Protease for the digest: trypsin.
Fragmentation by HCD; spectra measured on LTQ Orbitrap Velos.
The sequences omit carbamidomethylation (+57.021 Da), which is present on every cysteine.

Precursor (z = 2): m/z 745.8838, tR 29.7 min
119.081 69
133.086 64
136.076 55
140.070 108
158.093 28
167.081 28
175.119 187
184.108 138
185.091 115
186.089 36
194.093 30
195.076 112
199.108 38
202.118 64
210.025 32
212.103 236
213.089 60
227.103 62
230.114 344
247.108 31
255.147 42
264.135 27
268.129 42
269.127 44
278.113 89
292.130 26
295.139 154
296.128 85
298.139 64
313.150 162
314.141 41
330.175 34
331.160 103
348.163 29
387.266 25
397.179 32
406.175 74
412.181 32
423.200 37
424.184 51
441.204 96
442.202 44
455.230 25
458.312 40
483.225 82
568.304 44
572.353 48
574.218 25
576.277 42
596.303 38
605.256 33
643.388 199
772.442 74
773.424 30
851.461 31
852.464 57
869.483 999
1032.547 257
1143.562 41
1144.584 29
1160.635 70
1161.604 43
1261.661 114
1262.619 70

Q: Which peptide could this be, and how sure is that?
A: {"QTTQYPEANALVR": "99%"}

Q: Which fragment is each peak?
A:
| m/z | ion |
|---|---|
| 869.483 | y8+ |
| 230.114 | b2+ |
| 1032.547 | y9+ |
| 212.103 | b2-H2O+ |
| 643.388 | y6+ |
| 175.119 | y1+ |
| 313.150 | b3-H2O+ |
| 1261.661 | y11+ |
| 331.160 | b3+ |
| 441.204 | b4-H2O+ |
| 772.442 | y7+ |
| 298.139 | int(PEA) |
| 202.118 | a2+ |
| 227.103 | int(PE) |
| 213.089 | b2-NH3+ |
| 852.464 | y8-NH3+ |
| 136.076 | imm. Y |
| 572.353 | y5+ |
| 442.202 | b4-NH3+ |
| 1143.562 | y10-NH3+ |
| 314.141 | b3-NH3+ |
| 458.312 | y4+ |
| 199.108 | int(PE-CO) |
| 596.303 | int(PEANAL) |
| 186.089 | int(AN) |
| 605.256 | b5-NH3+ |
| 412.181 | int(PEAN) |
| 851.461 | y8-H2O+ |
| 158.093 | y1-NH3+ |
| 264.135 | int(QY-CO) |
| 292.130 | int(QY) |
| 387.266 | y3+ |

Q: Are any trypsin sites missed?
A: None present.

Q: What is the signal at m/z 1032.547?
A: The ion at m/z 1032.547 is y9+, corresponding to the last 9 residues (YPEANALVR), charge 1+.

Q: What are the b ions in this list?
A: b2 and b3.

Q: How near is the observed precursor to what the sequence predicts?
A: Against the calculated m/z of 745.8835, the error is +0.4 ppm.